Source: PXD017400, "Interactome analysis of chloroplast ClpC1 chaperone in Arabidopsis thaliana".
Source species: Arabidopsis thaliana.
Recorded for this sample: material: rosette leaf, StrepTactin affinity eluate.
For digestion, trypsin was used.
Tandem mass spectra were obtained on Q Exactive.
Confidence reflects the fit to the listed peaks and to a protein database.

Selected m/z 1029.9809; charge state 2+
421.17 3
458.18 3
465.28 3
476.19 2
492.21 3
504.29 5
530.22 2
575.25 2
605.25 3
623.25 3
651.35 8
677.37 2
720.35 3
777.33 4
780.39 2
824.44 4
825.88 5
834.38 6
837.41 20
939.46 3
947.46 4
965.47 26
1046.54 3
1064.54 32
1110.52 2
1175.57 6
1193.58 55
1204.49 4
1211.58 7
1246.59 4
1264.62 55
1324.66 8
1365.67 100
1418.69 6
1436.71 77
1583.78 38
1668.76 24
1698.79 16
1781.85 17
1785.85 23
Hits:
- AMASDFATAEVQGEFSELR [0.99]
Mods: none
Elemental formula: C88H135N23O32S
Precursor error: +5.3 ppm
Explained intensity: 81%
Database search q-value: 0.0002
Neutral mass: 2057.947 Da
Assignments: int(ASDF) (421.17), b5-H2O (458.18), b6 (623.25), y5 (651.35), b8-H2O (777.33), y6 (780.39), y7 (837.41), y8-H2O (947.46), y8 (965.47), y9-H2O (1046.54), y9 (1064.54), y10-H2O (1175.57), y10 (1193.58), y11 (1264.62), y12 (1365.67), y13-H2O (1418.69), y13 (1436.71), y14 (1583.78), y15 (1698.79), y16 (1785.85)